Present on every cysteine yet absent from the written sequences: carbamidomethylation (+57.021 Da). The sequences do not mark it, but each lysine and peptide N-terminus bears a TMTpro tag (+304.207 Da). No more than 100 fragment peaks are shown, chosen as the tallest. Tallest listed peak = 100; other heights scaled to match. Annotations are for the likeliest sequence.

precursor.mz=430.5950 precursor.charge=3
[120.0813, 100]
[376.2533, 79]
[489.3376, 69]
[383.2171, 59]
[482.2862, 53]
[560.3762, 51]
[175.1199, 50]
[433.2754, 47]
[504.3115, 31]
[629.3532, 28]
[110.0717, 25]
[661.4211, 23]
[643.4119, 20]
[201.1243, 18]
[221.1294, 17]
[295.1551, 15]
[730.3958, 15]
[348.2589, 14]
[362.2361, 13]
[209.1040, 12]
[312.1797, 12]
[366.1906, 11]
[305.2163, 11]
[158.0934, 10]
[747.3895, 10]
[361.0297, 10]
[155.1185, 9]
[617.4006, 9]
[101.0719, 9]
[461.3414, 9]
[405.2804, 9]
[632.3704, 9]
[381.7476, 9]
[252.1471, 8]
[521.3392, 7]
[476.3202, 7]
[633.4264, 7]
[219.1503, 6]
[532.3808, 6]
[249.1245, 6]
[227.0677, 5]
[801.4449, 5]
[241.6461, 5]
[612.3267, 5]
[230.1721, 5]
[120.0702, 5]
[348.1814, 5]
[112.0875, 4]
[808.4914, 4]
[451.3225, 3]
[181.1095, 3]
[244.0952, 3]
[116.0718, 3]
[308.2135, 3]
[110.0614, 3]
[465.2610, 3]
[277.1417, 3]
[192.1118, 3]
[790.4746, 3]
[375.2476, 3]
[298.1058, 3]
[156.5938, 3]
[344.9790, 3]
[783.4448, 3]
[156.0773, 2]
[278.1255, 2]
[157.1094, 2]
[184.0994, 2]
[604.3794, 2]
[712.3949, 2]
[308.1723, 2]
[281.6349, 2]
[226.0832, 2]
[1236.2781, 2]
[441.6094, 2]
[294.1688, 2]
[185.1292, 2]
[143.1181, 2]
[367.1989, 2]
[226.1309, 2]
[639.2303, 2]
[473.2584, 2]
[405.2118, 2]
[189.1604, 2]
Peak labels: 175.1199 -> y1+ | 312.1797 -> y2+ | 156.5938 -> y2++ | 383.2171 -> y3+ | 192.1118 -> y3++ | 482.2862 -> y4+ | 241.6461 -> y4++ | 629.3532 -> y5+ | 730.3958 -> y6+ | 801.4449 -> y7+ | 376.2533 -> b1+ | 489.3376 -> b2+ | 560.3762 -> b3+ | 661.4211 -> b4+ | 808.4914 -> b5+ | 157.1094 -> y1-H2O+ | 158.0934 -> y1-NH3+ | 294.1688 -> y2-H2O+ | 295.1551 -> y2-NH3+ | 366.1906 -> y3-NH3+ | 465.2610 -> y4-NH3+ | 612.3267 -> y5-NH3+ | 712.3949 -> y6-H2O+ | 643.4119 -> b4-H2O+ | 790.4746 -> b5-H2O+ | 348.2589 -> a1+ | 461.3414 -> a2+ | 532.3808 -> a3+ | 633.4264 -> a4+ | 181.1095 -> AH-CO internal | 185.1292 -> LA internal | 209.1040 -> AH internal | 221.1294 -> TF-CO internal | 249.1245 -> TF internal | 308.1723 -> VAH internal | 110.0717 -> immonium H | 112.0875 -> immonium R-NH3 | 120.0813 -> immonium F | 305.2163 -> intact tag
Rank 1: ALATFVAHR
Confidence in the match: very strong, 99%
Modified residues: only the fixed ones
Chemical formula: C53[13C]7H97N15[15N]2O14
Calculated monoisotopic mass: 1288.7576 Da
Error: +4.3 ppm
Matched intensity: 72%
Bonds covered: 8 of 8
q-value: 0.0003
Organism: Mus musculus
Precursor neutral mass: 1288.763 Da
Order not fixed by the main ion series: none

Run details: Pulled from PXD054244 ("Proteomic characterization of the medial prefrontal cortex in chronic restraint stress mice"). Organism of origin: Mus musculus. Sample conditions: material: medial prefrontal cortex. The sample was digested using trypsin. Which instrument? Orbitrap Fusion Lumos.